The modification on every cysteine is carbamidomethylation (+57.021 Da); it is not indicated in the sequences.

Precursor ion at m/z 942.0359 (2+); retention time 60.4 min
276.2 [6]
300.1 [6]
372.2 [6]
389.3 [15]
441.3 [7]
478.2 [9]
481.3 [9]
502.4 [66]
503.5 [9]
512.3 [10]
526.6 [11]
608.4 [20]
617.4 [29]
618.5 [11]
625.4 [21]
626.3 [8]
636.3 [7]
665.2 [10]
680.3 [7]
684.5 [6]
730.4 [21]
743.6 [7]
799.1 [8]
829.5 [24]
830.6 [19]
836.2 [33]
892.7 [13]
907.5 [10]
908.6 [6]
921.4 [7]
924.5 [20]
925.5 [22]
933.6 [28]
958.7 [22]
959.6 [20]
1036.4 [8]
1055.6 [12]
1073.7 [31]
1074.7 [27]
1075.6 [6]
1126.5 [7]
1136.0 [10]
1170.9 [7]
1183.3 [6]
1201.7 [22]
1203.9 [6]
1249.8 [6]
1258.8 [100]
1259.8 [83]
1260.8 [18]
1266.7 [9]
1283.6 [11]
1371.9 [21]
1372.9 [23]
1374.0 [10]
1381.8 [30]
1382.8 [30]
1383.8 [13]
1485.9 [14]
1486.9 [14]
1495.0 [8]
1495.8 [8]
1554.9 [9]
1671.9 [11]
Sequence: VLGQNIGKDEVIDILTR
Confidence: secure
PTMs: none | Chemical formula: C82H143N23O27 | Source protein: Phenylalanine--tRNA ligase beta subunit (pheT, U1GEQ8) | Residues: 446-462 | Taxon: Cutibacterium granulosum | Measured neutral mass: 1882.057 Da | Order not fixed by the main ion series: G3-Q4, T16-R17
Peak annotations:
mz,ion
276.2,y2
372.2,y3-NH3
389.3,y3
502.4,y4
503.5,y4 isotope
512.3,b5
608.4,b6-NH3
617.4,y5
618.5,y5 isotope
625.4,b6
626.3,b6 isotope
665.2,b7-NH3
730.4,y6
743.6,y13++
829.5,y7
836.2,y15++
892.7,y16++
907.5,b9-H2O
925.5,b9
958.7,y8
1036.4,b10-H2O
1055.6,y9-H2O
1073.7,y9
1201.7,y10
1249.8,b12-NH3
1258.8,y11
1259.8,y11 isotope
1266.7,b12
1371.9,y12
1381.8,b13
1382.8,b13 isotope
1485.9,y13
1486.9,y13 isotope
1495.0,b14

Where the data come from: Biological source: Cutibacterium granulosum DSM 20700. Enzyme used for proteolysis: trypsin. The spectra come from Orbitrap Fusion Lumos, and fragmentation was by CID. Fragment masses are of low resolution, good to about 0.5 m/z.